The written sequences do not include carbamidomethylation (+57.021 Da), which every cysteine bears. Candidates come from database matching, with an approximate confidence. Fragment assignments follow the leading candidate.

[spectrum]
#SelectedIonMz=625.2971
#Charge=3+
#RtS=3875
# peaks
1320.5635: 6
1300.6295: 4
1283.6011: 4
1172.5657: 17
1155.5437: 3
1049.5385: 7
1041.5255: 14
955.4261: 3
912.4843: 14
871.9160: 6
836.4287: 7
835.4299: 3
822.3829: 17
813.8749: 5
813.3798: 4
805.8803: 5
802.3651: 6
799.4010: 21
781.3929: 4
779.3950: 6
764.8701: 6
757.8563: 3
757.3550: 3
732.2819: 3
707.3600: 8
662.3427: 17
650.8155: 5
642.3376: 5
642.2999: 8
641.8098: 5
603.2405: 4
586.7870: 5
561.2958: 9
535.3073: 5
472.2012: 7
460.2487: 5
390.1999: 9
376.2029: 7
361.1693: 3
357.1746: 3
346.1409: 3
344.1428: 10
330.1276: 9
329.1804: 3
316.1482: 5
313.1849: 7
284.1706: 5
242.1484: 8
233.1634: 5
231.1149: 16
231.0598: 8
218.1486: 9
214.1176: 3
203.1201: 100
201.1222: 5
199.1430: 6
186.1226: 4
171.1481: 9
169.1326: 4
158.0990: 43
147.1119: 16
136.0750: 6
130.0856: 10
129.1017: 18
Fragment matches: 147.1119: y1 +K, 218.1486: y2 +A, 460.2487: y4 +NQ, 561.2958: y5 +T, 662.3427: y6 +T, 799.4010: y7 +H, 912.4843: y8 +L, 1041.5255: y9 +E, 1172.5657: y10 +M, 586.7870: y10++, 1300.6295: y11 +Q, 650.8155: y11++, 707.3600: y12++ +L, 764.8701: y13++ +D, 822.3829: y14++ +D, 871.9160: y15++ +V, 231.1149: b2 +MV, 346.1409: b3 +D, 129.1017: y1-H2O, 130.0856: y1-NH3, 201.1222: y2-NH3, 329.1804: y3-NH3, 781.3929: y7-H2O, 1155.5437: y10-NH3, 1283.6011: y11-NH3, 641.8098: y11-H2O++, 642.2999: y11-NH3++, 813.3798: y14-H2O++, 813.8749: y14-NH3++, 203.1201: a2, 231.0598: DD internal, 242.1484: LQ internal, 330.1276: VDD internal, 344.1428: DDL internal, 357.1746: DLQ internal, 472.2012: DDLQ internal
Ranked matches:
  MVDDLQMELHTTNQAK (secure)
Theoretical neutral mass: 1872.8710 Da; Precursor error: -0.8 ppm; Intensity explained: 69%; Bond coverage: 14 of 15; Protein match: Myosin tail domain-containing protein (LOC115593208, A0A671VLB5); Location: 841-856; Residues whose order the peaks leave open: N13-Q14

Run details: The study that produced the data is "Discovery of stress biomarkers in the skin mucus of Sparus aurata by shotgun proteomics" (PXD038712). Source organism: Sparus aurata. The sample: material: skin mucus; treatment: hypoxia. Proteins were digested with trypsin. The instrument was Q Exactive.